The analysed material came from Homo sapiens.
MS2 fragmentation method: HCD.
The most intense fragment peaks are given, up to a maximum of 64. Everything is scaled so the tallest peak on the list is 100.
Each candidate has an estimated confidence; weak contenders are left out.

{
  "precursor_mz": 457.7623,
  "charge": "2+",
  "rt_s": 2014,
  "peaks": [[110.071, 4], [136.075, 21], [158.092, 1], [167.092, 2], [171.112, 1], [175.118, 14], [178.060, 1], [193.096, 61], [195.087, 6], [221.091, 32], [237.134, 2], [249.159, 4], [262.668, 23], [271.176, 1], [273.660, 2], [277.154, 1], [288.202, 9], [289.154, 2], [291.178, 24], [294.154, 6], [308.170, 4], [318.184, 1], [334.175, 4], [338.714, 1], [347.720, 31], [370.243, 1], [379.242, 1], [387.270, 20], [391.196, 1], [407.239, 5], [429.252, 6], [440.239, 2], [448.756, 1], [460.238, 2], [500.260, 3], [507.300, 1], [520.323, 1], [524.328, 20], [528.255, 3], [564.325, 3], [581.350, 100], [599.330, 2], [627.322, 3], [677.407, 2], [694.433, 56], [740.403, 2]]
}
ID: GYLGHVIR [0.99]
Modified residues: none | Chemical formula: C42H67N13O10 | Error: -3.6 ppm | Backbone bonds with an ion: 7 of 7 | Protein match: Protein sel-1 homolog 3 (SEL1L3, Q68CR1) | Position in protein: 872-879 | Stretches of unproven order: none
Annotation: imm H (110.071), imm Y (136.075), y1-NH3+ (158.092), internal GH-CO (167.092), internal LG (171.112), y1+ (175.118), a2+ (193.096), internal GH (195.087), b2+ (221.091), internal HV (237.134), internal YL-CO (249.159), y4++ (262.668), y2-NH3+ (271.176), internal YL (277.154), y2+ (288.202), y5++ (291.178), internal GHV (294.154), internal LGH (308.170), b3+ (334.175), y6++ (347.720), y3-NH3+ (370.243), y3+ (387.270), b4+ (391.196), internal LGHV (407.239), y7++ (429.252), parent-H2O++ (448.756), a5+ (500.260), y4-NH3+ (507.300), y4+ (524.328), b5+ (528.255), y5-NH3+ (564.325), y5+ (581.350), a6+ (599.330), b6+ (627.322), y6-NH3+ (677.407), y6+ (694.433), b7+ (740.403)